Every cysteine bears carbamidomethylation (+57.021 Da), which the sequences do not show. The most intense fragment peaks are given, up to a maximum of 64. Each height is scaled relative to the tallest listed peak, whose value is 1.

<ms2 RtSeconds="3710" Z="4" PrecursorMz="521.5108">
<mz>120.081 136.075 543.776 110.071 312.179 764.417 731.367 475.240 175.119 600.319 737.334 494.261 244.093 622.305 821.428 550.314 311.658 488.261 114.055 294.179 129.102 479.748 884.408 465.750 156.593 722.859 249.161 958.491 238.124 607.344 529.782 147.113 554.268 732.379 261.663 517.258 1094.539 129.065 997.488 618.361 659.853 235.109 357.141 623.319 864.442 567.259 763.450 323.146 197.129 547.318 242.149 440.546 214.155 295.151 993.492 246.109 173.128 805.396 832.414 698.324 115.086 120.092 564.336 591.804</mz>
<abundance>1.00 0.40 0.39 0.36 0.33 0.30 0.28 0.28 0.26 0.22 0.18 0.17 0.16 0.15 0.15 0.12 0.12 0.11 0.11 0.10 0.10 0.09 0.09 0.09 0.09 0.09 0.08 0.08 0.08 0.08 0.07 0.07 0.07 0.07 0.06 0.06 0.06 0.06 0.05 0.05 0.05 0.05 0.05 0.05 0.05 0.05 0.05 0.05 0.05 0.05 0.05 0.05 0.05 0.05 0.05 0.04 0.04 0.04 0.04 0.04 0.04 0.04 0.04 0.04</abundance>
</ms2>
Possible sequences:
#1 FRVFVDGHQLFDFYHR - near certain, 99%
Chemical formula: C100H135N27O23 | Calculated mass: 2082.0224 Da | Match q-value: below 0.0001 | Measured neutral mass: 2082.014 Da | Stretches of unproven order: F1-F4, V5-D6
Annotated peaks: 120.08 -> imm F, 136.08 -> imm Y, 543.78 -> b9(2+), 110.07 -> imm H, 312.18 -> y2, 764.42 -> b6, 731.37 -> b12(2+), 475.24 -> y3, 175.12 -> y1, 600.32 -> b10(2+), 737.33 -> y5, 622.31 -> y4, 821.43 -> b7, 550.31 -> b4, 311.66 -> y4(2+), 479.75 -> b8(2+), 884.41 -> y6, 156.59 -> y2(2+), 722.86 -> b12-NH3(2+), 958.49 -> b8, 238.12 -> y3(2+), 554.27 -> y8-H2O(2+), 517.26 -> precursor-NH3(4+), 997.49 -> y7, 323.15 -> internal GHQ, 242.15 -> internal QL, 440.55 -> y10(3+), 214.16 -> internal QL-CO, 295.15 -> y2-NH3, 591.80 -> b10-NH3(2+)

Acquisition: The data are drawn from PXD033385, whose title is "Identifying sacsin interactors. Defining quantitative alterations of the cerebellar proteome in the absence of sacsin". The study's record names Homo sapiens and Mus musculus. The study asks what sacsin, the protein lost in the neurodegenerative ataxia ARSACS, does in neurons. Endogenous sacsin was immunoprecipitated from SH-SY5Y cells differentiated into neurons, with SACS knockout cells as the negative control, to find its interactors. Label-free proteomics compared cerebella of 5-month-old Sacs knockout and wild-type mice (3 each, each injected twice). Sample details: strain: C57BL/6; material: cerebellum; genotype: wild type; extract: whole tissue lysate (8 M urea); method: Orbitrap Exploris 480. Proteolysis was carried out with trypsin. Fragmentation = HCD.